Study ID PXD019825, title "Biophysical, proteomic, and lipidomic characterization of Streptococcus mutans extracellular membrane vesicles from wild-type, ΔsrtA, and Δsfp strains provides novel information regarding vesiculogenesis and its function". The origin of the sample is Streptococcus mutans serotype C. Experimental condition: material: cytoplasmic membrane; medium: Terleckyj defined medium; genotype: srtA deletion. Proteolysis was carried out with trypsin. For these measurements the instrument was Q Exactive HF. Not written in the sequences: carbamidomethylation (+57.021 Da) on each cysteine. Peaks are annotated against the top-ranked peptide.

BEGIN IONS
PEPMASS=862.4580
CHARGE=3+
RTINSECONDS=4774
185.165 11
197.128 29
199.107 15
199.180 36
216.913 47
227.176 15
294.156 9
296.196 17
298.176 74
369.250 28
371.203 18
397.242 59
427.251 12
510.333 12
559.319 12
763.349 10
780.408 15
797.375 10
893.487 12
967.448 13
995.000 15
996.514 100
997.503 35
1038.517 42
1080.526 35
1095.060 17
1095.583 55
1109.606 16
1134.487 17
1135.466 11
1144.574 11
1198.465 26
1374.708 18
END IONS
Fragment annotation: 371.20 is y(3), 996.51 is y(9), 1374.71 is y(12), 995.00 is y(18)(2+), 1038.52 is y(19)(2+), 1095.06 is y(20)(2+), 199.11 is b(2), 298.18 is b(3), 397.24 is b(4), 510.33 is b(5), 369.25 is a(4), 197.13 is internal-PV, 296.20 is internal-PVV
Match: TPVVLSGTVDLEHQLPSVNIDHSK
Conf.: probable, 90%
Calculated mass: 2584.3497 Da | Mass error: +1.0 ppm | Cleavages seen: 8 of 23 | From protein: Catabolite control protein A (ccpA, O07329) | Residues: 144-167 | Observed mass: 2584.352 Da